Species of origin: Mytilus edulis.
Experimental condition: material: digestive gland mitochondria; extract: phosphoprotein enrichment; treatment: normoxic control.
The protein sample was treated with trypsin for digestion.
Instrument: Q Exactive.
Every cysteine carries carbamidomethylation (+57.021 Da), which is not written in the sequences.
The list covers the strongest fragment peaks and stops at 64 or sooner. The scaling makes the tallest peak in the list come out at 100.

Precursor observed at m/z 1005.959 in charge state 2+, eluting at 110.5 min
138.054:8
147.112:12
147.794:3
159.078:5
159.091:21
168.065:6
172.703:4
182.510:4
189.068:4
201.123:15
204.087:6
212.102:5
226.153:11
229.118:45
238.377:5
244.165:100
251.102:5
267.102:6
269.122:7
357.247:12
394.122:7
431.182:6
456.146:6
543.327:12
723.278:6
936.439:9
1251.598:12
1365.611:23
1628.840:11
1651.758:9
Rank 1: VEMGTQNSDIDYDWIPK
Confidence in the match: almost certain, 99%
Elemental formula: C88H131N21O31S; Calculated monoisotopic mass: 2009.9041 Da; Intensity explained: 76%; Bonds covered: 9 of 16; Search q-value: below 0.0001; Protein's organism: Mytilus edulis
Ion assignments: 244.165 y2; 229.118 b2; 1365.611 y11; 159.091 imm W; 201.123 a2; 543.327 y4; 1251.598 y10; 147.112 y1; 357.247 y3; 226.153 y2-H2O; 936.439 y7; 1651.758 y14; 394.122 int(DYD); 189.068 int(MG)